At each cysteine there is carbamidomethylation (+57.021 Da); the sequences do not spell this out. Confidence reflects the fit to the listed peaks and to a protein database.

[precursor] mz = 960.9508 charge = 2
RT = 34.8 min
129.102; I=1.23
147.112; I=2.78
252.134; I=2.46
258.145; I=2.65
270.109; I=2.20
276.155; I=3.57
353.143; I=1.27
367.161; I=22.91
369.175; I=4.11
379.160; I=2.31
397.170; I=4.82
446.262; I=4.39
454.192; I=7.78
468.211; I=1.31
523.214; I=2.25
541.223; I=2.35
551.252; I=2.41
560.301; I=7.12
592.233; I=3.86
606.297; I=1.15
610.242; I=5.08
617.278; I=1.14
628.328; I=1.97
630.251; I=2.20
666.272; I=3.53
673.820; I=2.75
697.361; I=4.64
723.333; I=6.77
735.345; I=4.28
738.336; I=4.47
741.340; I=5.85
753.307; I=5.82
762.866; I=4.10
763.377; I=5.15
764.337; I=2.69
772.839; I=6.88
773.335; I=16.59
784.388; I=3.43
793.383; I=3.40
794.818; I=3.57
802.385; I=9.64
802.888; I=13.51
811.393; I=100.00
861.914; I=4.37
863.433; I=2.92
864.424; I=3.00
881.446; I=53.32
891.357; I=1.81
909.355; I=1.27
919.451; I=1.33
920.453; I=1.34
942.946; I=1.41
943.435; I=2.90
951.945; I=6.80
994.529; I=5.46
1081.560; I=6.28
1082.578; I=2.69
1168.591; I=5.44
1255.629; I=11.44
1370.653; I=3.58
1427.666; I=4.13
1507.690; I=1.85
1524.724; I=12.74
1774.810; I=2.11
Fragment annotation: y1-H2O at 129.102; y1 at 147.112; internal-PPG at 252.134; y2-H2O at 258.145; internal-PGD at 270.109; y2 at 276.155; internal-PPGD at 367.161; a4 at 369.175; b4-H2O at 379.160; b4 at 397.170; y4 at 446.262; internal-PPGDS at 454.192; internal-PPGDSS at 541.223; b6 at 551.252; y5 at 560.301; internal-PSHNGL at 606.297; b7 at 666.272; y6 at 697.361; b8 at 753.307; y15++ at 762.866; y7 at 784.388; y16-H2O++ at 802.385; y16-NH3++ at 802.888; y16++ at 811.393; y17++ at 861.914; y8-H2O at 863.433; y8-NH3 at 864.424; y8 at 881.446; b10-H2O at 909.355; parent-H2O++ at 951.945; y9 at 994.529; y10 at 1081.560; y11 at 1168.591; y12 at 1255.629; y13 at 1370.653; y14 at 1427.666; y15-NH3 at 1507.690; y15 at 1524.724
Top candidate: (-17.03)-QSTPPGDSSSLPSHNGLEK (prob. 99%)
Mods: cyclisation to pyroglutamate on the N-terminus
Theoretical neutral mass: 1919.8861 Da
Precursor error: +0.5 ppm
Matched intensity: 78%
Protein: Beta-taxilin (TXLNB, Q8N3L3)
Measured neutral mass: 1919.887 Da

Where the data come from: Species: Homo sapiens. The digest was prepared with trypsin. MS/MS fragmentation: HCD.